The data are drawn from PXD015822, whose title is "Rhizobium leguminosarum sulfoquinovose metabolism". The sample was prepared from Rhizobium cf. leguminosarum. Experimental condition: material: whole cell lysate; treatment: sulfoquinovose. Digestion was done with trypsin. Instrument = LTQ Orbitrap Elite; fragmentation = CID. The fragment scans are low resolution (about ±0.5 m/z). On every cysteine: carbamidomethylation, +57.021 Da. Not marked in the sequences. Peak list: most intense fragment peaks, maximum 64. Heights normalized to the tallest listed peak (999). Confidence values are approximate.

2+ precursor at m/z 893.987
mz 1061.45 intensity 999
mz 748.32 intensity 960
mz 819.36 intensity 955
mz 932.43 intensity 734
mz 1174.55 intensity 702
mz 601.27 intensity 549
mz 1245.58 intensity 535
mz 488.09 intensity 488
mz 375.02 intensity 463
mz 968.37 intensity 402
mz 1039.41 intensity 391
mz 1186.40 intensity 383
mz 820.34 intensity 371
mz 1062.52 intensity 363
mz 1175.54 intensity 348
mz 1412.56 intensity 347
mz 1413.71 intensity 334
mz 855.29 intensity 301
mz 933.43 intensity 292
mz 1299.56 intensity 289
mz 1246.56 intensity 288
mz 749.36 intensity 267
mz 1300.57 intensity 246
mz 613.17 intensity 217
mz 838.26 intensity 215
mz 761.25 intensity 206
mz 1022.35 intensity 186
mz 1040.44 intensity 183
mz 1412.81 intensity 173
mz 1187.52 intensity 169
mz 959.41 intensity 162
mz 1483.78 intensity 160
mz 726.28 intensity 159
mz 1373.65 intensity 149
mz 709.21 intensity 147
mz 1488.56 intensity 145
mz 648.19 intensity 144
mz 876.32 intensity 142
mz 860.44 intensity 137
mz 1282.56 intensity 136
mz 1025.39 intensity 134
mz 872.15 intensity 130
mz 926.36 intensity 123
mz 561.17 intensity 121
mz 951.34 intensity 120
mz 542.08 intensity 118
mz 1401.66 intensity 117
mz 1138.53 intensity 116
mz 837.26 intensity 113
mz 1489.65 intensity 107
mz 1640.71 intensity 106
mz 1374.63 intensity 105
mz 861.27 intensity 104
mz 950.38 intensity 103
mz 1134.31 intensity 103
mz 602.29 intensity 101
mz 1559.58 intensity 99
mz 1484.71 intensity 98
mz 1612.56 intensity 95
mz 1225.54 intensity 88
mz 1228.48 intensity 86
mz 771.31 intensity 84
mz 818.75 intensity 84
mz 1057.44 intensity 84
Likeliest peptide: LNADQALELAFLLAER - high, 99%
Modifications: none
Explained intensity: 82%
Cleavages seen: 13 of 15
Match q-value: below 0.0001
Residues whose order the peaks leave open: L1-N2, E15-R16
Matched peaks: 375.02 (y3), 488.09 (y4), 542.08 (b5), 601.27 (y5), 602.29 (y5 iso1), 613.17 (b6), 709.21 (b7-17), 726.28 (b7), 748.32 (y6), 749.36 (y6 iso1), 819.36 (y7), 820.34 (y7 iso1), 837.26 (b8-18), 838.26 (b8-17), 855.29 (b8), 932.43 (y8), 933.43 (y8 iso1), 950.38 (b9-18), 951.34 (b9-17), 968.37 (b9), 1022.35 (b10-17), 1039.41 (b10), 1040.44 (b10 iso1), 1061.45 (y9), 1062.52 (y9 iso1), 1174.55 (y10), 1175.54 (y10 iso1), 1186.40 (b11), 1187.52 (b11 iso1), 1245.58 (y11), 1246.56 (y11 iso1), 1282.56 (b12-17), 1299.56 (b12), 1300.57 (b12 iso1), 1373.65 (y12), 1374.63 (y12 iso1), 1412.56 (b13), 1483.78 (b14), 1484.71 (b14 iso1), 1488.56 (y13), 1489.65 (y13 iso1), 1559.58 (y14)